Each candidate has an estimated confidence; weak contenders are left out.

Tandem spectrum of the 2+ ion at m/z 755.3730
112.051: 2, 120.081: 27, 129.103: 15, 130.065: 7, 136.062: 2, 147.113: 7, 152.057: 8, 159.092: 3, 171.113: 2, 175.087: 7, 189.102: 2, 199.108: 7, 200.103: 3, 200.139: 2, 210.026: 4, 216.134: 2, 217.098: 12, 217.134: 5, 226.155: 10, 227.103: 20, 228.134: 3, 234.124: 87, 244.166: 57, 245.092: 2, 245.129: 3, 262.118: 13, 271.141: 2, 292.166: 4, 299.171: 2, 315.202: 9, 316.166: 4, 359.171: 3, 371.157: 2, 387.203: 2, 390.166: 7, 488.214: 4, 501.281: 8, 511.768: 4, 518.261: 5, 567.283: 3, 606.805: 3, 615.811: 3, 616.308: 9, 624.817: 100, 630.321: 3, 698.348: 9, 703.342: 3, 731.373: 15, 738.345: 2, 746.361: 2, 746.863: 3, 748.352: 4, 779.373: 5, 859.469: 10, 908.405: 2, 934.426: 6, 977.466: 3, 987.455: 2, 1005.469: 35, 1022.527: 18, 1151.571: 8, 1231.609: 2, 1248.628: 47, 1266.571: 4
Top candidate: NFPEYKTEWAPK, probability 99%
Modifications: none | Formula: C72H100N16O20 | Intensity explained: 81% | Taxon: Staphylococcus aureus | Precursor neutral mass: 1508.731 Da | Residues the ladder does not order: none
Identified fragments:
- immonium F, 120.081
- y1-H2O, 129.103
- y1, 147.113
- immonium W, 159.092
- int PE-CO, 199.108
- int FP-CO, 217.134
- y2-H2O, 226.155
- int PE, 227.103
- a2, 234.124
- y2, 244.166
- b2-NH3, 245.092
- int FP, 245.129
- b2, 262.118
- int YK, 292.166
- y3, 315.202
- b3, 359.171
- int PEY, 390.166
- b4, 488.214
- y4, 501.281
- y8++, 511.768
- int PEYK, 518.261
- y9-H2O++, 567.283
- y10-H2O++, 615.811
- y10-NH3++, 616.308
- y10++, 624.817
- y5, 630.321
- y11++, 698.348
- y6, 731.373
- precursor-H2O++, 746.361
- precursor-NH3++, 746.863
- int PEYKTE, 748.352
- b6, 779.373
- y7, 859.469
- y8, 1022.527
- y9, 1151.571
- y10-NH3, 1231.609
- y10, 1248.628
- b10, 1266.571

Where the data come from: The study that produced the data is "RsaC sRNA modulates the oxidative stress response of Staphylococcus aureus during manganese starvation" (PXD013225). Sample origin: Staphylococcus aureus. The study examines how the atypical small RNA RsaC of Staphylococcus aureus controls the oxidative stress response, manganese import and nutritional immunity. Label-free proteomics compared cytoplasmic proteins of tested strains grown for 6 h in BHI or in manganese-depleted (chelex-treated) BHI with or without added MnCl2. Protease: trypsin.